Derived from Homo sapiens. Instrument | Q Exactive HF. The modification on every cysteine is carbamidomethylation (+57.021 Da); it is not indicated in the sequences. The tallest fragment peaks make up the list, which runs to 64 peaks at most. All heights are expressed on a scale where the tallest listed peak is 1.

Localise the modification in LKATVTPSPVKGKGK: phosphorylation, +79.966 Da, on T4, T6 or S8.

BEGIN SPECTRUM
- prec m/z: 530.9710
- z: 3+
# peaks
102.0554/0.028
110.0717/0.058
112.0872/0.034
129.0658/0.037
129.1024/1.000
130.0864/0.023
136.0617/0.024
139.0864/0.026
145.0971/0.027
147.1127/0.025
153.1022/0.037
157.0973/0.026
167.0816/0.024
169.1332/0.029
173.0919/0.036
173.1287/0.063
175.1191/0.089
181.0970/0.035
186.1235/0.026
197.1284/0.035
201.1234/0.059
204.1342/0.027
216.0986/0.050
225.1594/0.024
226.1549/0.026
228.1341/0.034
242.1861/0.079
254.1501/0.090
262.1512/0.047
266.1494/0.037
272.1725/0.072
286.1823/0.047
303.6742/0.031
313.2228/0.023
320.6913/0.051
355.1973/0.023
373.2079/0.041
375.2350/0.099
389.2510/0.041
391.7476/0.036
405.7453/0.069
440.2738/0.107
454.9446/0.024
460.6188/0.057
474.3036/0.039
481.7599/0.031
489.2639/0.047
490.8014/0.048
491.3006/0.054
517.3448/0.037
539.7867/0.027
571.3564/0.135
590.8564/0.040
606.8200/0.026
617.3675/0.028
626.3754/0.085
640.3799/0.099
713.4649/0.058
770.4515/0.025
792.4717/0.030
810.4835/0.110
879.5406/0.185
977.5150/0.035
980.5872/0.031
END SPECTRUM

Ion(s) y9²⁺ at 489.2639 and y9 at 977.5150: match for S8, no match for T6. What is seen for y9²⁺ at 489.2639, y10²⁺ at 539.7867 and y9 at 977.5150 fits S8 and does not fit T4. The site of modification is S8; the peptide is LKATVTPS[+79.9663]PVKGKGK.

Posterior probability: 99%
Peak labels: 129.1024 y1-H2O, 130.0864 y1-NH3, 147.1127 y1, 186.1235 y2-H2O, 204.1342 y2, 225.1594 b2-NH3, 242.1861 b2, 313.2228 b3, 373.2079 internal ATVT, 389.2510 y4, 391.7476 y8-H3PO4²⁺, 440.2738 y9-H3PO4²⁺, 489.2639 y9²⁺, 490.8014 y10-H3PO4²⁺, 491.3006 y10-H3PO4²⁺+i, 517.3448 y5, 539.7867 y10²⁺, 590.8564 y12-H3PO4²⁺, 626.3754 y13-H3PO4²⁺, 713.4649 y7, 879.5406 y9-H3PO4, 977.5150 y9, 980.5872 y10-H3PO4